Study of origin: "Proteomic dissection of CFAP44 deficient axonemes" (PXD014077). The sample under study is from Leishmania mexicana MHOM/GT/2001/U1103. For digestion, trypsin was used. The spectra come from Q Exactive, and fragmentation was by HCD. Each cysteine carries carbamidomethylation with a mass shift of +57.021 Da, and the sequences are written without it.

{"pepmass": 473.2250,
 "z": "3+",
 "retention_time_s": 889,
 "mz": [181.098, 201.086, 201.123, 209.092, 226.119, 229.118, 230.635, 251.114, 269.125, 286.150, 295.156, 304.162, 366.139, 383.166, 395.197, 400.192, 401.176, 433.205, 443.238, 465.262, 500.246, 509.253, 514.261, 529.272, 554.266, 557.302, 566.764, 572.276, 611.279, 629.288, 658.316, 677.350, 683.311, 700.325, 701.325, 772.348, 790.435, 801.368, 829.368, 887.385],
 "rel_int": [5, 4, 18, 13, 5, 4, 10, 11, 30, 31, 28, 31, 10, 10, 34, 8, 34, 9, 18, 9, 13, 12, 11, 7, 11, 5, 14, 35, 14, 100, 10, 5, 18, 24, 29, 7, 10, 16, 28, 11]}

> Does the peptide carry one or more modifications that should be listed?
None to report.

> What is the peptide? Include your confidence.
ERDIDAEERER (highly likely, 90%)

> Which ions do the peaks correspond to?
- AE internal, 201.09
- DI-CO internal, 201.12
- DI internal, 229.12
- y3²⁺, 230.64
- b2-NH3, 269.13
- b2, 286.15
- y4²⁺, 295.16
- y2, 304.16
- b3-H2O, 383.17
- y6²⁺, 395.20
- b3, 401.18
- y3-NH3, 443.24
- y8-H2O²⁺, 500.25
- y8²⁺, 509.25
- b4, 514.26
- y9²⁺, 566.76
- y4-NH3, 572.28
- b5-H2O, 611.28
- b5, 629.29
- b6, 700.33
- y5-NH3, 701.33
- a7, 801.37
- b7, 829.37
- y7-NH3, 887.39

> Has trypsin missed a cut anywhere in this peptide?
Missed cleavages: 2; C-terminal to R2 and R9.

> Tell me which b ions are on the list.
b2, b3, b4, b5, b6 and b7.

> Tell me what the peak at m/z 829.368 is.
Ion b7 is the peak at m/z 829.368: the first 7 residues (ERDIDAE), charge 1+.

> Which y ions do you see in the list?
y2, y3, y4, y6, y8 and y9.